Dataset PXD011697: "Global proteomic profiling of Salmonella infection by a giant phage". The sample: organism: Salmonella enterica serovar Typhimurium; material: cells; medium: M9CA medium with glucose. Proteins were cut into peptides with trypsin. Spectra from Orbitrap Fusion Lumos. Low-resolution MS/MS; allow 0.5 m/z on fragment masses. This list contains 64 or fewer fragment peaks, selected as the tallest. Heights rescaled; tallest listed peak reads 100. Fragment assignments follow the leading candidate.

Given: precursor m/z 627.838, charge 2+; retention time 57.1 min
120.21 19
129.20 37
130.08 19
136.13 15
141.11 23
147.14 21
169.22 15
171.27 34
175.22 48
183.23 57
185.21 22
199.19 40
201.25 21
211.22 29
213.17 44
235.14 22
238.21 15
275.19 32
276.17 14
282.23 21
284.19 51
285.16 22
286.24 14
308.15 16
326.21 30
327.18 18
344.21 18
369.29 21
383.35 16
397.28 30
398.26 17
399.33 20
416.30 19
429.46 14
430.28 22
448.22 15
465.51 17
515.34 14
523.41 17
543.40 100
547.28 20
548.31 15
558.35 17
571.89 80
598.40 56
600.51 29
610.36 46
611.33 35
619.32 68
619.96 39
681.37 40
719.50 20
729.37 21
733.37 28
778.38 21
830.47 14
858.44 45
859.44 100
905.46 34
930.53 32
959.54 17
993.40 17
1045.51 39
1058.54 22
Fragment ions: 175.22 = y1 | 448.22 = y4 | 547.28 = y5 | 858.44 = y8 | 465.51 = y9++ | 211.22 = b2 | 326.21 = b3 | 397.28 = b4 | 344.21 = y3-NH3 | 308.15 = b3-H2O | 183.23 = a2 | 369.29 = a4
Leading candidate: LPDAPTIVSEGR - 50% or LPDAPTLVSEGR - 50%
The I/L forms fit the peaks equally well.
Measured neutral mass: 1253.661 Da